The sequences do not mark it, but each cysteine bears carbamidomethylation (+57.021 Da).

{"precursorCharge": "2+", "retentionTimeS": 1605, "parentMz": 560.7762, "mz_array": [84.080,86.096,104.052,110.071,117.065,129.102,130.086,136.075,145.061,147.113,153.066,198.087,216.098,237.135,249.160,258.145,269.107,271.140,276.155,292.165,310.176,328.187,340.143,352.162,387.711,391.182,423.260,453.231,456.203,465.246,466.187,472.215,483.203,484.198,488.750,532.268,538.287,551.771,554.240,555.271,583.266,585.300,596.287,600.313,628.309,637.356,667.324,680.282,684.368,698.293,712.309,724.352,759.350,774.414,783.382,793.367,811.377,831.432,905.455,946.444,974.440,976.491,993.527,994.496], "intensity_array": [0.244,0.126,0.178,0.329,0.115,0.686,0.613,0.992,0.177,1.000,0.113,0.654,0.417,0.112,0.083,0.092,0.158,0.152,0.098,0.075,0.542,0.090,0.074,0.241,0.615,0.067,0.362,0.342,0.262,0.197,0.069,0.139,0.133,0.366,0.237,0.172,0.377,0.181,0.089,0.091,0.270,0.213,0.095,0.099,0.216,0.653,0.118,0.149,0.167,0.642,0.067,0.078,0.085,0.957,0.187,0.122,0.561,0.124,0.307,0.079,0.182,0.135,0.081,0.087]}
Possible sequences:
- GSAMHVDLYK | 0.99
Elemental formula: C49H77N13O15S; Precursor mass error: -0.4 ppm; Neutral mass: 1119.538 Da; Stretches of unproven order: none
Fragment ions:
| m/z | ion |
|---|---|
| 147.113 | y1 |
| 310.176 | y2 |
| 423.260 | y3 |
| 538.287 | y4 |
| 637.356 | y5 |
| 774.414 | y6 |
| 387.711 | y6++ |
| 905.455 | y7 |
| 453.231 | y7++ |
| 976.491 | y8 |
| 488.750 | y8++ |
| 532.268 | y9++ |
| 145.061 | b2 |
| 216.098 | b3 |
| 484.198 | b5 |
| 583.266 | b6 |
| 698.293 | b7 |
| 811.377 | b8 |
| 974.440 | b9 |
| 129.102 | y1-H2O |
| 130.086 | y1-NH3 |
| 292.165 | y2-H2O |
| 198.087 | b3-H2O |
| 466.187 | b5-H2O |
| 680.282 | b7-H2O |
| 793.367 | b8-H2O |
| 117.065 | a2 |
| 456.203 | a5 |
| 555.271 | a6 |
| 783.382 | a8 |
| 946.444 | a9 |
| 551.771 | parent-H2O++ |
| 237.135 | int. HV |
| 269.107 | int. MH |
| 328.187 | int. VDL |
| 340.143 | int. AMH |
| 352.162 | int. HVD |
| 465.246 | int. HVDL |
| 483.203 | int. MHVD |
| 84.080 | imm K-NH3 |
| 86.096 | imm L/I |
| 104.052 | imm M |
| 110.071 | imm H |
| 136.075 | imm Y |
Probable second peptide in the scan: ERADIVYGEIDRNK (3+, m/z 559.96): b4 472.215, b5 585.300, b6 684.368, y7 831.432, y8 994.496

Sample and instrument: organism=Prevotella intermedia ATCC 25611 = DSM 20706. Recorded for this sample: strain: ATCC 25611; medium: brain-heart infusion and tryptic soy broth with hemin, vitamin K and cysteine; time: 24 h growth. Peptides were produced with trypsin as the protease. Which instrument? Orbitrap Fusion Lumos.